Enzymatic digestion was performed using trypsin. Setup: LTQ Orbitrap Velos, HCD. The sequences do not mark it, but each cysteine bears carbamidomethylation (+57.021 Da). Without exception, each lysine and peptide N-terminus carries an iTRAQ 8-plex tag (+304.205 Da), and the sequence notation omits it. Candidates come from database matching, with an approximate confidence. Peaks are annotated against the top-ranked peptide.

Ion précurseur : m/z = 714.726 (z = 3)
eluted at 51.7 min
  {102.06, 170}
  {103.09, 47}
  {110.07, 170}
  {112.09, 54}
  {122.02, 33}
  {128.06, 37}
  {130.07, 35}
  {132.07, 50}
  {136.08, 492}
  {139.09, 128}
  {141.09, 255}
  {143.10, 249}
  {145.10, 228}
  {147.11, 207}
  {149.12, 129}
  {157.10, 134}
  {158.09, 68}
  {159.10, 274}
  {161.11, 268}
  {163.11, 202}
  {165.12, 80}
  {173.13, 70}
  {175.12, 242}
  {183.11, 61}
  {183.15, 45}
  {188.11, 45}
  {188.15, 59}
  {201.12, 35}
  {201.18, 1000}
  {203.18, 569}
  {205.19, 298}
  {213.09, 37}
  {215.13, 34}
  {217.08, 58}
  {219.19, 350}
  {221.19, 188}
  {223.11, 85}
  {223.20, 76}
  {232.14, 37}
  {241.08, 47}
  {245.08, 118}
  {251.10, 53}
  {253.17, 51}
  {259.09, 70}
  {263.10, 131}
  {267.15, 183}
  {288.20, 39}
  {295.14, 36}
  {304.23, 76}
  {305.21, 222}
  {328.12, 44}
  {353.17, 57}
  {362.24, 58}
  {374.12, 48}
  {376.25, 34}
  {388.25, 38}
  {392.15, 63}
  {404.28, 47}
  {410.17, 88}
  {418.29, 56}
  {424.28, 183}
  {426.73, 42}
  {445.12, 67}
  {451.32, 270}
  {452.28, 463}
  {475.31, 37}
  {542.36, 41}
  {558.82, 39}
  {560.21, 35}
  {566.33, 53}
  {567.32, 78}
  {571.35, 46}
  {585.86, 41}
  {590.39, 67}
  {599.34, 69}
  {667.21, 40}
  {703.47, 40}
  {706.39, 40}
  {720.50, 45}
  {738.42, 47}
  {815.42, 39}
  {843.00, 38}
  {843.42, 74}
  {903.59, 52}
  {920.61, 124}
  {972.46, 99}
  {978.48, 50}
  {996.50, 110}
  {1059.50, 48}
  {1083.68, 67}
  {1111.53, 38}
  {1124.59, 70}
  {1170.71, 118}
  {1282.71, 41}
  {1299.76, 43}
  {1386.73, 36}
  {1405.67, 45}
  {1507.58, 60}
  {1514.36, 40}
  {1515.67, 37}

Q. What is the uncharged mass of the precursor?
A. 2141.156 Da, obtained as 3 × (m/z − 1.00728).

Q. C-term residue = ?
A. K, lysine.

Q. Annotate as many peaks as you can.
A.
m/z 451.32: y1 +K
m/z 720.50: y3 +LR
m/z 920.61: y5 +SL
m/z 1083.68: y6 +Y
m/z 542.36: y6 2+
m/z 1170.71: y7 +S
m/z 585.86: y7 2+
m/z 1299.76: y8 +E
m/z 452.28: b1 +F
m/z 599.34: b2 +F
m/z 843.42: b4 +DE
m/z 972.46: b5 +E
m/z 1059.50: b6 +S
m/z 590.39: y2-NH3
m/z 703.47: y3-NH3
m/z 903.59: y5-NH3
m/z 1282.71: y8-NH3
m/z 706.39: y9-NH3 2+
m/z 424.28: a1
m/z 571.35: a2
m/z 815.42: a4
m/z 374.12: internal-DEE
m/z 392.15: internal-FDE
m/z 102.06: Imm-E
m/z 112.09: Imm-R-NH3
m/z 136.08: Imm-Y
m/z 305.21: tag ion

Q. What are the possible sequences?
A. FFDEESYSLLRK
Reliability: high
Other possibilities: none in contention

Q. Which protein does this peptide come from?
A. Translocon-associated protein subunit delta (Ssr4, Q07984, Rattus norvegicus), residues 106 to 117.

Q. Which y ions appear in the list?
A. y1, y3, y5, y6, y7 and y8.

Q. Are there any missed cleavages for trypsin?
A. 1, on the C-terminal side of R11.